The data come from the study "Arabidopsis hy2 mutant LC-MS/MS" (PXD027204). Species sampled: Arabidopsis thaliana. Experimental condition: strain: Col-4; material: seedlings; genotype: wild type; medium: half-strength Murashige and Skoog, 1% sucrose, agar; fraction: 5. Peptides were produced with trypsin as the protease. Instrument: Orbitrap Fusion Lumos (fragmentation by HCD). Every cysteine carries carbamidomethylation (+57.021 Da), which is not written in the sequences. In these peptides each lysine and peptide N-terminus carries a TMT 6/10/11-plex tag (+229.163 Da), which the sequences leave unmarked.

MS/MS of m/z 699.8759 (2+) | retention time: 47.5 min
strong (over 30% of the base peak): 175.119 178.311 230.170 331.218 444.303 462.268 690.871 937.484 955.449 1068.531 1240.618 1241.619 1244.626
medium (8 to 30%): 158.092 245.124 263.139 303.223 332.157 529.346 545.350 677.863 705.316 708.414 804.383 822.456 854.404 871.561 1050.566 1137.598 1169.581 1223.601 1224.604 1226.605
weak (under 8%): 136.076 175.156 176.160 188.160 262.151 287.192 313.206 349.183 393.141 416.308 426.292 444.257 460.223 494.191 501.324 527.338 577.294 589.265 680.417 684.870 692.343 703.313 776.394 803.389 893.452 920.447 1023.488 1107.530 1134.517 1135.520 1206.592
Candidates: {"TITYNDLSSR": "firm"}
Modified residues: only the fixed ones; Elemental formula: C57[13C]4H100N15[15N]O21; Theoretical neutral mass: 1397.7353 Da; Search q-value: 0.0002; Precursor neutral mass: 1397.737 Da
Assignments: immonium Y = 136.076; y1-NH3 = 158.092; y1 = 175.119; intact tag = 230.170; y2-NH3 = 245.124; y2 = 262.151; a1 = 303.223; b1 = 331.218; y3-NH3 = 332.157; y3 = 349.183; internal-YND = 393.141; a2 = 416.308; b2-H2O = 426.292; y4-H2O = 444.257; b2 = 444.303; y4 = 462.268; internal-TYND = 494.191; b3-H2O = 527.338; b3 = 545.350; y5 = 577.294; a4 = 680.417; precursor-H2O^2+ = 690.871; b4 = 708.414; b5 = 822.456; y7 = 854.404; b6 = 937.484; y8 = 955.449; b7 = 1050.566; y9 = 1068.531; b8 = 1137.598